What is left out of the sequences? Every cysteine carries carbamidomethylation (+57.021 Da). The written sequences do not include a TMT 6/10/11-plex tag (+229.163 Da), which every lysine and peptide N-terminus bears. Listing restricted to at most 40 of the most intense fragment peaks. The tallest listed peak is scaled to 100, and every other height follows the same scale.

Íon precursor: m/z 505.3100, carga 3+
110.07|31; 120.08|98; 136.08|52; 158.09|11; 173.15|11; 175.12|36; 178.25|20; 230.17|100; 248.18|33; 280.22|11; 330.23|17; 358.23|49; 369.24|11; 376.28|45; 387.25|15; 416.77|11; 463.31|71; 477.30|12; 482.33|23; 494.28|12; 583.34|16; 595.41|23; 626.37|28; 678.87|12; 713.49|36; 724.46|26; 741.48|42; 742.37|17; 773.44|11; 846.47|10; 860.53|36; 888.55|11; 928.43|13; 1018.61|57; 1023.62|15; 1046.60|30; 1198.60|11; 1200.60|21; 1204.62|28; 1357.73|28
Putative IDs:
#1 RILEFYSK 99%
Modifications: only the fixed ones | Precursor error: +0.8 ppm | Share of listed intensity explained: 50% | Cleavages seen: 4 of 7 | Stretches of unproven order: R1-E4
Peak labels: [(376.28, "y1"), (463.31, "y2"), (626.37, "y3"), (773.44, "y4"), (741.48, "b4"), (888.55, "b5"), (482.33, "b2-NH3"), (595.41, "b3-NH3"), (724.46, "b4-NH3"), (713.49, "a4"), (120.08, "immonium F"), (136.08, "immonium Y"), (230.17, "whole tag")]

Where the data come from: The biological material was derived from Homo sapiens. Sample details: material: secretome (cell culture supernatant). Cleavage enzyme: trypsin. MS instrument: Q Exactive.